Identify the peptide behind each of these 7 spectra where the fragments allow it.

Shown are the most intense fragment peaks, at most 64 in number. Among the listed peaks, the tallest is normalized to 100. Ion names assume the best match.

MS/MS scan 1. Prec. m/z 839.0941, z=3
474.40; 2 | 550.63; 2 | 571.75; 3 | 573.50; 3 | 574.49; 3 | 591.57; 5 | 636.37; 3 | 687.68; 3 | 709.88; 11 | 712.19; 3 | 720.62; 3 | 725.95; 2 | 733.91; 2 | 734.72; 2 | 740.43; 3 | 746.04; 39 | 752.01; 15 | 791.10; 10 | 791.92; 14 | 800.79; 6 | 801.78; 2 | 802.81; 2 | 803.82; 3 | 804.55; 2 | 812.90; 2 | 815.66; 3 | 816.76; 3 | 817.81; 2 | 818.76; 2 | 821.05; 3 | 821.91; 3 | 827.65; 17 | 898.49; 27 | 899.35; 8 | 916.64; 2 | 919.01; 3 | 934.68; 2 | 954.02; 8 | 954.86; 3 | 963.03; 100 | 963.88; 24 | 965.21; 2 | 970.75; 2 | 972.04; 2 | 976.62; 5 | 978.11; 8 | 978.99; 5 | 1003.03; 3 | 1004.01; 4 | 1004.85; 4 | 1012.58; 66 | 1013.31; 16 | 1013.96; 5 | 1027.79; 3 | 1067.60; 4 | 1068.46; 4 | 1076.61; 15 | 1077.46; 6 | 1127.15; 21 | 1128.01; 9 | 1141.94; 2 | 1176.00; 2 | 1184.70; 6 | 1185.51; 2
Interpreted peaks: {"709.88": "y12++", "898.49": "y15++", "963.03": "y16++", "1012.58": "y17++", "1076.61": "y18++", "1127.15": "y19++", "752.01": "y19+++", "1184.70": "y20++", "954.02": "y16-H2O++", "746.04": "y19-H2O+++"}
Candidates: {"FDTQVELTYFEN[+0.9840]GGILHYVIR": "highly likely, 85%"}
Modifications: deamidation on N12; Precursor neutral mass: 2514.260 Da

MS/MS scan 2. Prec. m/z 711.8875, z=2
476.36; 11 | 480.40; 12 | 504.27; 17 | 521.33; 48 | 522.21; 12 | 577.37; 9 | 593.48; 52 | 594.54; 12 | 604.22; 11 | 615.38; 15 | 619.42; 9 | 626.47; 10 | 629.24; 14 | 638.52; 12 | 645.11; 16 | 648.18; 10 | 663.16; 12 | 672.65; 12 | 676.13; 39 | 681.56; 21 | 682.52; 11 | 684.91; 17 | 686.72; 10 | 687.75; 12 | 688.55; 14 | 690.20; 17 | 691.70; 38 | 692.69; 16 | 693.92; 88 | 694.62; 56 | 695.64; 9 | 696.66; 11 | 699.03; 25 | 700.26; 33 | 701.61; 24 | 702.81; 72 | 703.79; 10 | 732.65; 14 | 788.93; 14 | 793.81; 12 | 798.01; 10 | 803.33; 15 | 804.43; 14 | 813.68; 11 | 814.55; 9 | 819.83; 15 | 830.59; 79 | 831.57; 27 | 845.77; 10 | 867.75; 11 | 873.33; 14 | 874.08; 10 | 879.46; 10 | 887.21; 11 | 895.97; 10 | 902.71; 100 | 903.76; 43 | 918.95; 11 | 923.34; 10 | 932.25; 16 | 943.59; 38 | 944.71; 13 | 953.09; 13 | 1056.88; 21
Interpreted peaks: {"480.40": "y4+", "593.48": "y5+", "902.71": "y8+", "521.33": "b5+", "830.59": "b8+", "943.59": "b9+", "504.27": "b5-NH3+", "702.81": "p-H2O++", "522.21": "b5+ M+1", "594.54": "y5+ M+1", "831.57": "b8+ M+1", "903.76": "y8+ M+1", "944.71": "b9+ M+1"}
Candidates: {"YGSNVPLVLLNSF": "about even, 40%"}
Precursor neutral mass: 1421.760 Da

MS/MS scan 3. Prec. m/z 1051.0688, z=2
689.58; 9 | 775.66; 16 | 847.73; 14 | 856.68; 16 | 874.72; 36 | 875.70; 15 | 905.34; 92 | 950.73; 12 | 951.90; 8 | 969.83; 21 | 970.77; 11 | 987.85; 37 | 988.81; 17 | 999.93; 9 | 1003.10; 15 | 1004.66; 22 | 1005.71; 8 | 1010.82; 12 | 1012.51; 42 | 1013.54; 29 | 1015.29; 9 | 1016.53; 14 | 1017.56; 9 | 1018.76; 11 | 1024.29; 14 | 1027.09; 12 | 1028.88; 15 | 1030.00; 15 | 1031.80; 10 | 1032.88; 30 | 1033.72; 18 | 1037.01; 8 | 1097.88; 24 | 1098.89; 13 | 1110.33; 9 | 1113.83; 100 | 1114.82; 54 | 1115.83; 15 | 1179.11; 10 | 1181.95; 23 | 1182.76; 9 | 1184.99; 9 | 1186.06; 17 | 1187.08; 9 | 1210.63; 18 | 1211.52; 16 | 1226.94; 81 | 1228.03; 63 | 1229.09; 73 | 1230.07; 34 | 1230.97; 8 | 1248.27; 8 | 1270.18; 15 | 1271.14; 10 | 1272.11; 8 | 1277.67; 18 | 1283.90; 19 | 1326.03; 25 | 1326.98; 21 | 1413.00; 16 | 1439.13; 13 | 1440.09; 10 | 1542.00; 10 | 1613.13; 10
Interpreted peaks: {"1113.83": "y10+", "1226.94": "y11+", "1326.03": "y12+", "1439.13": "y13+", "775.66": "b8+", "874.72": "b9+", "987.85": "b10+", "856.68": "b9-H2O+", "969.83": "b10-H2O+", "875.70": "b9+ M+1", "970.77": "b10-H2O+ M+1", "988.81": "b10+ M+1", "1114.82": "y10+ M+1", "1228.03": "y11+ M+1", "1326.98": "y12+ M+1", "1440.09": "y13+ M+1"}
Candidates: {"VADFGTALVLPVENVEEAVK selected as M+1": "more likely than not, 70%"}
Precursor neutral mass: 2100.123 Da (M+1 peak)

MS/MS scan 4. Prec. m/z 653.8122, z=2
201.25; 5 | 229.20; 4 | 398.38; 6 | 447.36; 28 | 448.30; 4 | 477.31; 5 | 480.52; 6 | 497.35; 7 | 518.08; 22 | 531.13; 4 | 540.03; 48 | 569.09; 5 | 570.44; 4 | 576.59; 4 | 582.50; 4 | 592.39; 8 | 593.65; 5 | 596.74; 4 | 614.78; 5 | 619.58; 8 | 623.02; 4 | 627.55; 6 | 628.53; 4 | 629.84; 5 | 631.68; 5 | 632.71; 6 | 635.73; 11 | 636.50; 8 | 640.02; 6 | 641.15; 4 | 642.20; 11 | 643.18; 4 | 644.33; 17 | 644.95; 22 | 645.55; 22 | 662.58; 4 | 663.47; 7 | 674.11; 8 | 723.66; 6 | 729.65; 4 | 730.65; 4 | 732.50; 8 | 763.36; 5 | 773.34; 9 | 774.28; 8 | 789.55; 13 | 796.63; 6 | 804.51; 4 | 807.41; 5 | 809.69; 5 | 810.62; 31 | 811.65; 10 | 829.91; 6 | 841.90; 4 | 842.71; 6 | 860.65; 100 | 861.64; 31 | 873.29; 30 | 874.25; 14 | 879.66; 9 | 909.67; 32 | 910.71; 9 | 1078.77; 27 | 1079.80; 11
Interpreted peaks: {"662.58": "y6+", "860.65": "y8+", "1078.77": "y9+", "540.03": "y9++", "229.20": "b2+", "447.36": "b3+", "732.50": "b6+", "842.71": "y8-H2O+", "627.55": "b5-H2O+", "644.95": "p-H2O++", "448.30": "b3+ M+1", "1079.80": "y9+ M+1"}
Candidates: {"DIW[+31.9898]PTSEEVAK": "highly likely, 90%"}
Modifications: dioxidation on W3; Precursor neutral mass: 1305.610 Da

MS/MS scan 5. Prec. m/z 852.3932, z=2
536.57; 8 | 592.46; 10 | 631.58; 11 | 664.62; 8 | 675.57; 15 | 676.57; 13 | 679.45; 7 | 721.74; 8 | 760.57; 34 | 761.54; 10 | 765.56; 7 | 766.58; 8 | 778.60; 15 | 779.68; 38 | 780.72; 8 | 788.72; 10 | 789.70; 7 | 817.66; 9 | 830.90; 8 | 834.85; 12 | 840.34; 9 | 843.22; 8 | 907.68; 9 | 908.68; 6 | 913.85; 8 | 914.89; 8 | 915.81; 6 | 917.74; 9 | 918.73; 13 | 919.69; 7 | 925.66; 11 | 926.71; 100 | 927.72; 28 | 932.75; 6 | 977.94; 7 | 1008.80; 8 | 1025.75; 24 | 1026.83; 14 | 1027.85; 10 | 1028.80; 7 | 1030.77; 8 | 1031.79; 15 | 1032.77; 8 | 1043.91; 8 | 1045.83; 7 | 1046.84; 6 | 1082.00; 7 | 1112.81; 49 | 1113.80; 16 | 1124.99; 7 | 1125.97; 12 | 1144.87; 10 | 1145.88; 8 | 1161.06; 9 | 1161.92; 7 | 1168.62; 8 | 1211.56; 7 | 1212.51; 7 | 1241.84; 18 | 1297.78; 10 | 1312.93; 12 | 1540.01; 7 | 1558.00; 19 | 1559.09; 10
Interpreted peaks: {"536.57": "y4+", "664.62": "y5+", "779.68": "y6+", "926.71": "y7+", "1025.75": "y8+", "1112.81": "y9+", "1241.84": "y10+", "1312.93": "y11+", "721.74": "y12++", "592.46": "b5+", "679.45": "b6+", "778.60": "b7+", "925.66": "b8+", "1168.62": "b10+", "1297.78": "b11+", "1558.00": "b13+", "760.57": "b7-H2O+", "907.68": "b8-H2O+", "1540.01": "b13-H2O+", "761.54": "b7-H2O+ M+1", "780.72": "y6+ M+1", "927.72": "y7+ M+1", "1026.83": "y8+ M+1", "1113.80": "y9+ M+1", "1559.09": "b13+ M+1"}
Candidates: {"DFEAESVFDQEFIK": "almost certain, 99%"}
Modifications: none; Precursor neutral mass: 1702.772 Da

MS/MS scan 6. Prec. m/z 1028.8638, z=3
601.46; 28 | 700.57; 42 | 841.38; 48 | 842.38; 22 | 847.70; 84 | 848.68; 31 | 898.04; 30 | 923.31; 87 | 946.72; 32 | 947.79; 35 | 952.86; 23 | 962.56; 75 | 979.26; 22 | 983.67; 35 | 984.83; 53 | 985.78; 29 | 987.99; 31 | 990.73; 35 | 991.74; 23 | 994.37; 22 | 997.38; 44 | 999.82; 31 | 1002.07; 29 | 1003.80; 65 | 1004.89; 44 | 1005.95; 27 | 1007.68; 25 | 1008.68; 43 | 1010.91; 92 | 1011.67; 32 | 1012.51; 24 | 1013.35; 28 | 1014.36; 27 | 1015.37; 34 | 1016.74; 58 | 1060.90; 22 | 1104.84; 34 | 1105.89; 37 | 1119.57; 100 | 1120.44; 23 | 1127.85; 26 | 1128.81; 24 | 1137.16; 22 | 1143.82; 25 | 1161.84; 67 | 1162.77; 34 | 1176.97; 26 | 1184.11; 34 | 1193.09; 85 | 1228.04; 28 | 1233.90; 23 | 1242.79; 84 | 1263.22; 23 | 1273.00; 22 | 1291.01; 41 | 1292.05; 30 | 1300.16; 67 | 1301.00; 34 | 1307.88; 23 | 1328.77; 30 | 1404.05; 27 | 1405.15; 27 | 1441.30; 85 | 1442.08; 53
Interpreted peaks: {"601.46": "y7+", "700.57": "y8+", "847.70": "y9+", "946.72": "y10+", "1003.80": "y11+", "1104.84": "y12+", "1161.84": "y13+", "1404.05": "y15+", "841.38": "b15++", "1119.57": "b21++", "1193.09": "b22++", "1143.82": "y13-H2O+", "1060.90": "b20-H2O++", "1291.01": "y14+ or b24-H2O++", "848.68": "y9+ M+1", "1004.89": "y11+ M+1", "1162.77": "y13+ M+1"}
Candidates: {"DPLKLPWADM[+15.9949]GIDIVIEGTGVFVDGPGAGK selected as M+1": "highly likely, 90%"}
Modifications: oxidation on M10; Precursor neutral mass: 3083.570 Da (M+1 peak)

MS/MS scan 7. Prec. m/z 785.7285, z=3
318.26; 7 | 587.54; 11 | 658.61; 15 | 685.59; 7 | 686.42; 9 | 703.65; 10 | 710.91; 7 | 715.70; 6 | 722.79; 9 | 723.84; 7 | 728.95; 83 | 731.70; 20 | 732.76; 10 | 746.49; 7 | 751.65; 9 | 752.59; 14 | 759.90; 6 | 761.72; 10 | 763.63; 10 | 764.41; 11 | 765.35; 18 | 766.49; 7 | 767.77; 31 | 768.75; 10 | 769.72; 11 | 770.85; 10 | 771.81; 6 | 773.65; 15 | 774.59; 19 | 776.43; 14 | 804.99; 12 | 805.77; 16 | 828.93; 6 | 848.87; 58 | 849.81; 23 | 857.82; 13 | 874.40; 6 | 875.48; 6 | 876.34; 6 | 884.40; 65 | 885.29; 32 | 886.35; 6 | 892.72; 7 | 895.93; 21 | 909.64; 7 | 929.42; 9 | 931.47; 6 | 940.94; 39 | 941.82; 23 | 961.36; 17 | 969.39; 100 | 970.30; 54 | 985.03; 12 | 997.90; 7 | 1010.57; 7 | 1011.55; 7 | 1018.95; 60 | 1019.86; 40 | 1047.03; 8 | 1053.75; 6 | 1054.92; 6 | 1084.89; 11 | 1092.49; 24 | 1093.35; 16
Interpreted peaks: {"731.70": "y13++", "804.99": "y14++", "848.87": "y15++", "884.40": "y16++", "940.94": "y17++", "969.39": "y18++", "1018.95": "y19++", "1092.49": "y20++", "761.72": "y21+++", "318.26": "b3+", "874.40": "b9-H2O+"}
Candidates: {"AVM[+15.9949]VGLASFGTTAEFDMVHVVR selected as M+2": "highly likely, 85%"}
Modifications: oxidation on M3; Precursor neutral mass: 2354.164 Da (M+2 peak)

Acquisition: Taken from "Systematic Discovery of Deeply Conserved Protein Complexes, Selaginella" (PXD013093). The analysed material came from Selaginella moellendorffii. Protein digestion was performed with trypsin. Data acquired on Orbitrap Fusion Lumos. MS2 resolution: low (0.5 m/z tolerance).